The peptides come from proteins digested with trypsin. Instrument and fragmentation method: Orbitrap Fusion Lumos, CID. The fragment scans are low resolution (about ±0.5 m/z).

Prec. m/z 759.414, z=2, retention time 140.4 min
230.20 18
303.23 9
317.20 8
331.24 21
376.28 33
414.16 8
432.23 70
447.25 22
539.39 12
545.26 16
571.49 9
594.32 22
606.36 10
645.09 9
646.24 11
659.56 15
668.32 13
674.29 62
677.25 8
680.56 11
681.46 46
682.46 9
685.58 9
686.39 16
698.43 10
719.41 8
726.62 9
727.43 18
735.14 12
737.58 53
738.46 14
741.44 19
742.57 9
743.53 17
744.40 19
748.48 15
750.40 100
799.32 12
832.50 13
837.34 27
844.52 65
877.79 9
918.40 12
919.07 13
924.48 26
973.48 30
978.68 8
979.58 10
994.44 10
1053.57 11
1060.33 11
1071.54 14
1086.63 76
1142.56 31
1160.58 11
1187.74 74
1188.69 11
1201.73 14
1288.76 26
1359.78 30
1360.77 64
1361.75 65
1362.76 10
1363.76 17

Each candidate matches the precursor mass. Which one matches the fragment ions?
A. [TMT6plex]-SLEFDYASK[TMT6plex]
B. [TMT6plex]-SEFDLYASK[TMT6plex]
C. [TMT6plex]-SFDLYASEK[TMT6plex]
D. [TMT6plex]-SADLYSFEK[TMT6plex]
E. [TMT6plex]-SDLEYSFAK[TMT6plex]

Answer: E

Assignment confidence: 0.99
Fragment assignments:
y1 376.28
y2 447.25
y3 594.32
y4 681.46
y5 844.52
y6 973.48
y7 1086.63
y8 1201.73
b1 317.20
b2 432.23
b3 545.26
b4 674.29
b5 837.34
b6 924.48
b7 1071.54
b8 1142.56
b2-H2O 414.16
b7-H2O 1053.57
parent-H2O 2+ 750.40
y4 isotope 682.46